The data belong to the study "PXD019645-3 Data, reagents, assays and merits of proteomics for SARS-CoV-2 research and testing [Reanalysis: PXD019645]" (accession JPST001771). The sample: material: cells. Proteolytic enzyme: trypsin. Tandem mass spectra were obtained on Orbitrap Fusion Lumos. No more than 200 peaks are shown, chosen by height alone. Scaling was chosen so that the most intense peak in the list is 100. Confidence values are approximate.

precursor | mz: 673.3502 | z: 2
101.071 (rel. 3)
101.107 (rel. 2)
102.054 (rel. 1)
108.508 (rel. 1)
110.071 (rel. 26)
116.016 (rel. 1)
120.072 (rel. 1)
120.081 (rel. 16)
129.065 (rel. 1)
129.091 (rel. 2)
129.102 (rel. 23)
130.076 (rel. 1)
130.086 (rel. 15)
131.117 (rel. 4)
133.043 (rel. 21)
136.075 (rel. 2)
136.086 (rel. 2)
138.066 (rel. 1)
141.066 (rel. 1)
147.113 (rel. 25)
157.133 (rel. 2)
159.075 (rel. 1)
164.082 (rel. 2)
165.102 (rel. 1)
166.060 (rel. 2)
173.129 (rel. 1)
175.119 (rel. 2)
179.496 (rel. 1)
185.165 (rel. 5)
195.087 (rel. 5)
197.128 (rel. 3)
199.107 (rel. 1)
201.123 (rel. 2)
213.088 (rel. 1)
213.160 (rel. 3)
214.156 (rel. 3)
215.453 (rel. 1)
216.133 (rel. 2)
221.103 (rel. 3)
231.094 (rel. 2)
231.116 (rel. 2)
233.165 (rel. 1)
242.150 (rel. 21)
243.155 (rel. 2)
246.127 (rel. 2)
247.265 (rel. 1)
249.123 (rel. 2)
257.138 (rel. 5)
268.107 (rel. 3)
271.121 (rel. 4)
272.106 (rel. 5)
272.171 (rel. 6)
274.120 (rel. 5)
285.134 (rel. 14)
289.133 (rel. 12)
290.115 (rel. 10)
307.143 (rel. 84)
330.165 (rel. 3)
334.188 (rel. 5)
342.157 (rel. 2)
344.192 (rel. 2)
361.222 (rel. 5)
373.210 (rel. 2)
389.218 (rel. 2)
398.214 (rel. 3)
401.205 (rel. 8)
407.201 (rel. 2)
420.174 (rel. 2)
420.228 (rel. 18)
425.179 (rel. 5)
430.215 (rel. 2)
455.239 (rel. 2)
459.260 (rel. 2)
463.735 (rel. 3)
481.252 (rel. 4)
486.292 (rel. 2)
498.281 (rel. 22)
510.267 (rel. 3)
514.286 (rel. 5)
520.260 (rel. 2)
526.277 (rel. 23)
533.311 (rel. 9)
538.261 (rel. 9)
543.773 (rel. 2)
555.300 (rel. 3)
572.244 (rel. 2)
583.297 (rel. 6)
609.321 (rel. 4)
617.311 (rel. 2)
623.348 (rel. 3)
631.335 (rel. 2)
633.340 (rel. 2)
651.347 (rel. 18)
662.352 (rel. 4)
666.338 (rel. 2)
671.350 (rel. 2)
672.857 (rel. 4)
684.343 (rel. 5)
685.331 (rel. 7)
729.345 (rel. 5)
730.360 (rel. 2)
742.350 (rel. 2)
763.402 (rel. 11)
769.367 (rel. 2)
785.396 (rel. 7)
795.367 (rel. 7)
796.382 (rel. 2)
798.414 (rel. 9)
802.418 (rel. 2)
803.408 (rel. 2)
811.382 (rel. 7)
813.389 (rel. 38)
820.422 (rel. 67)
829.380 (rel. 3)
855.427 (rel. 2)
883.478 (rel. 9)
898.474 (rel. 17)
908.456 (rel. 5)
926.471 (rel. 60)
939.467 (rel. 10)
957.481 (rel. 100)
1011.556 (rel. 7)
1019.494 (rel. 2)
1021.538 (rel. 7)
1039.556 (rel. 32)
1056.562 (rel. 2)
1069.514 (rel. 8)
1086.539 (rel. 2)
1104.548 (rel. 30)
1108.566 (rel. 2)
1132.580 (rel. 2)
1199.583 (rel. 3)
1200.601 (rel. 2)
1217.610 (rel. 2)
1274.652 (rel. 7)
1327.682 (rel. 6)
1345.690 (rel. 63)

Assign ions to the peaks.
mz,ion
147.113,y1
307.143,y2
420.228,y3
533.311,y4
662.352,y5
763.402,y6
820.422,y7
957.481,y8
1104.548,y9
609.321,y10^2
1274.652,y11
129.065,b2
242.150,b3
389.218,b4
526.277,b5
583.297,b6
684.343,b7
813.389,b8
407.201,b8^2
926.471,b9
463.735,b9^2
1039.556,b10
1199.583,b11
129.102,y1-18
130.086,y1-17
289.133,y2-18
290.115,y2-17
802.418,y7-18
939.467,y8-18
1086.539,y9-18
543.773,y9-18^2
666.338,b7-18
908.456,b9-18
1021.538,b10-18
101.071,a2
214.156,a3
361.222,a4
498.281,a5
555.300,a6
785.396,a8
898.474,a9
1011.556,a10
1345.690,prec
141.066,int. GT-18
159.075,int. GT
195.087,int. HG
246.127,int. LC[+57.0215]-28
257.138,int. FH-28
274.120,int. LC[+57.0215]
285.134,int. FH
342.157,int. FHG
401.205,int. GTEL
425.179,int. HGTE
455.239,int. GLFH
101.107,imm. K
102.054,imm. E
110.071,imm. H
120.081,imm. F
133.043,imm. C(cam)
243.155,b3 13C

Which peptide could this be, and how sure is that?
AGLFHGTELLC[+57.0215]K (confident)

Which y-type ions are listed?
y1, y2, y3, y4, y5, y6, y7, y8, y9, y10 and y11.

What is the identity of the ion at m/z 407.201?
m/z 407.201 is labelled b8^2, which refers to the first 8 residues (AGLFHGTE), charge 2+.

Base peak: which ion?
That peak, m/z 957.481, is y8: the last 8 residues (HGTELLCK), charge 1+.